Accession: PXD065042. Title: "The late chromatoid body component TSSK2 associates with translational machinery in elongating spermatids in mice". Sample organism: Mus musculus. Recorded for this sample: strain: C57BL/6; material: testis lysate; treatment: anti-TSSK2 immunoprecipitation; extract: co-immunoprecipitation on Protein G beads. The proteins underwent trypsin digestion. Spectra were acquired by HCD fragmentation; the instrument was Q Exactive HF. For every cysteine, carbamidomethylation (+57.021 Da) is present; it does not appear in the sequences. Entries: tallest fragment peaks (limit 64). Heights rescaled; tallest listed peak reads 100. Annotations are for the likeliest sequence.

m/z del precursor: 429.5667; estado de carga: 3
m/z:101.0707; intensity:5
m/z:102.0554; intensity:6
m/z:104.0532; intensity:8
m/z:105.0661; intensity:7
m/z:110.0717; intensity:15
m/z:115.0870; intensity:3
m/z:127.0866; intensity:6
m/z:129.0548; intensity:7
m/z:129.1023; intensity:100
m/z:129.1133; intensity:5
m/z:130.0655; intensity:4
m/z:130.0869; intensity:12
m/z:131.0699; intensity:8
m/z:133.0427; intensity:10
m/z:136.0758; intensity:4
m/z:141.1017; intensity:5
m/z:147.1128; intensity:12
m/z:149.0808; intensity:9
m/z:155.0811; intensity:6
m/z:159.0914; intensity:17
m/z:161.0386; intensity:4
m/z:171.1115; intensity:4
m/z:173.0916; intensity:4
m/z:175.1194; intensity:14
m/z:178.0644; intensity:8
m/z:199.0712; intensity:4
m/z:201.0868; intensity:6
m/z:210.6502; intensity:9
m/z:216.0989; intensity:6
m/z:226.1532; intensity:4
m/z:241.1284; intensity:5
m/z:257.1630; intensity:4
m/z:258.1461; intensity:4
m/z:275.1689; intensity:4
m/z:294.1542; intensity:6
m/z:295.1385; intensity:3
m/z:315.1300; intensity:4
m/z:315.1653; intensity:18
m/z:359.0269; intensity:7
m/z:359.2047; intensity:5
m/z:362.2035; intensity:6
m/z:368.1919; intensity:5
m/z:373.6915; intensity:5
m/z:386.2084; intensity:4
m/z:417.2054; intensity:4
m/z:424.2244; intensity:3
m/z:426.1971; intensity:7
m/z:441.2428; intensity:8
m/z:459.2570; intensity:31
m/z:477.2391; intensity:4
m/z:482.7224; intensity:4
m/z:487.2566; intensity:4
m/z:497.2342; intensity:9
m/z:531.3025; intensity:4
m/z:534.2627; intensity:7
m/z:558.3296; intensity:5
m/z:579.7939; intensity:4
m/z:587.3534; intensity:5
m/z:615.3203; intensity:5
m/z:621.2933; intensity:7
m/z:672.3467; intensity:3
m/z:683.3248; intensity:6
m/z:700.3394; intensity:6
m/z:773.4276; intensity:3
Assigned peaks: 101.0707 Q immonium, 102.0554 E immonium, 129.1023 y1-H2O, 130.0869 y1-NH3, 147.1128 y1, 159.0914 W immonium, 173.0916 y3-NH3²⁺, 258.1461 y2-NH3, 275.1689 y2, 315.1300 int. AEN, 362.2035 y3, 426.1971 b4-NH3, 441.2428 y4-H2O, 459.2570 y4, 497.2342 b5-NH3, 579.7939 y10²⁺, 587.3534 y5, 672.3467 a6, 683.3248 b6-NH3, 700.3394 b6, 773.4276 y6
Matches:
1. KAENAWKPSQK	99%
Formula: C57H91N17O17 | Explained intensity: 49% | Protein match: Eukaryotic translation initiation factor 4 gamma 3 (Eif4g3, Q80XI3) | Residues: 723-733 | Organism: Mus musculus